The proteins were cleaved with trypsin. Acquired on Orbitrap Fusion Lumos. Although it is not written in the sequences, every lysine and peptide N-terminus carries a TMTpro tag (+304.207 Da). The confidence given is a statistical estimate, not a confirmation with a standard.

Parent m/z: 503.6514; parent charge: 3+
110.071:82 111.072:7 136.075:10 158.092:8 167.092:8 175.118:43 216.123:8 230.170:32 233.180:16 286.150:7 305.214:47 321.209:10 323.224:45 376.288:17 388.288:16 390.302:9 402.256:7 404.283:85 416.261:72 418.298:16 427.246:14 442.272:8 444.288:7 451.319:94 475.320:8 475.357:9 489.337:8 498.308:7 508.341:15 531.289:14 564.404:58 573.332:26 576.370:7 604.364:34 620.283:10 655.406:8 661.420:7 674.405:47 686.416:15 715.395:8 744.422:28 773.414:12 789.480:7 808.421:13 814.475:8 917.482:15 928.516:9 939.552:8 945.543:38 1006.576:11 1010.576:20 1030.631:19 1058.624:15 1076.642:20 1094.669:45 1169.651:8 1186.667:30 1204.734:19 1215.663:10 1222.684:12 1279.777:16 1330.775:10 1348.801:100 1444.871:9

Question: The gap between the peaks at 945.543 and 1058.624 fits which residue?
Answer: The separation is 113.081, consistent with leucine or isoleucine (L/I) at residue mass 113.084.

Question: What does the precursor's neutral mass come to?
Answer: 1507.932 Da, calculated as (m/z − 1.00728) × 3.

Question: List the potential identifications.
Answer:
1) REIQNLK	fairly confident, 85%
2) RELQNIK	doubtful, 10%

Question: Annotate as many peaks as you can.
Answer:
305.214  tag ion
451.319  y1
564.404  y2
573.332  b2-NH3
661.420  y3-NH3
686.416  b3-NH3
789.480  y4-NH3
814.475  b4-NH3
928.516  b5-NH3
945.543  b5
1030.631  a6
1058.624  b6

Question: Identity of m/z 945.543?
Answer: The signal at m/z 945.543 is annotated b5: the first 5 residues (REIQN), charge 1+.

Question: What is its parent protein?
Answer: 5'-AMP-activated protein kinase catalytic subunit alpha-2 (Prkaa2, Q8BRK8), residues 63 to 69; number of other genes with the same peptide: 12.

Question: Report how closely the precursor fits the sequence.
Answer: The calculated m/z is 503.6517, so the error is -0.5 ppm.